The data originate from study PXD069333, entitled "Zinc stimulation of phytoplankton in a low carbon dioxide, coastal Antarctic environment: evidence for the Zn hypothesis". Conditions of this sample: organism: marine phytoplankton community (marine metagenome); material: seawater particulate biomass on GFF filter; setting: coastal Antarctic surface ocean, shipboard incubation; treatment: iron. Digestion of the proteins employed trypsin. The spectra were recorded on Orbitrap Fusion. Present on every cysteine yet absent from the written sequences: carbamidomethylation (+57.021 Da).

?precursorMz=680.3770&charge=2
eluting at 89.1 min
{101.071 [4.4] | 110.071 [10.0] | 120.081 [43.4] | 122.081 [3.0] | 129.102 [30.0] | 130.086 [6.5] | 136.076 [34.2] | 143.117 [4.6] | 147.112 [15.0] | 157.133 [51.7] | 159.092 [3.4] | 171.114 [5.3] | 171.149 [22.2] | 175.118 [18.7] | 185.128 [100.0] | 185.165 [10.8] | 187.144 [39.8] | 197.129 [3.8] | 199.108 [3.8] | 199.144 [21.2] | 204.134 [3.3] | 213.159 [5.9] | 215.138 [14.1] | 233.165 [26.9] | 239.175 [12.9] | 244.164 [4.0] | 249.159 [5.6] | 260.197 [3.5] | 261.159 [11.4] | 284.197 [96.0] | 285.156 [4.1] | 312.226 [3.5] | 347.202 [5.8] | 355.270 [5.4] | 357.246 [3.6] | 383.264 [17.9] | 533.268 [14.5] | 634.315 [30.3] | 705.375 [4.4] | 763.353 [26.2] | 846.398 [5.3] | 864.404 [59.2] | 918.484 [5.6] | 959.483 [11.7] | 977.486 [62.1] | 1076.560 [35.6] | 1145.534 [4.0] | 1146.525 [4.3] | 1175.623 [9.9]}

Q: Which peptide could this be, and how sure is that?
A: AIVVLTETGETAR (prob. 99%)

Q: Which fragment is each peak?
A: 185.128 [b2], 284.197 [b3], 977.486 [y9], 864.404 [y8], 157.133 [a2], 187.144 [int. LT-CO], 1076.560 [y10], 634.315 [y6], 763.353 [y7], 171.149 [int. VV-CO], 199.144 [int. VV], 175.118 [y1], 383.264 [b4], 533.268 [y5], 215.138 [int. LT], 959.483 [y9-H2O], 185.165 [int. IV-CO], 1175.623 [y11], 213.159 [int. IV], 347.202 [y3], 355.270 [a4], 846.398 [y8-H2O], 197.129 [int. LT-H2O], 312.226 [int. IVV]

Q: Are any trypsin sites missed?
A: Missed cleavages: none.

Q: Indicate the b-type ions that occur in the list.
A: b2, b3 and b4.

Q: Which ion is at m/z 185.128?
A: m/z 185.128 is b2: the first 2 residues (AI), charge 1+.

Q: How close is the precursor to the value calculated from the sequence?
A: With a calculated m/z of 680.3775, the error comes to -0.8 ppm.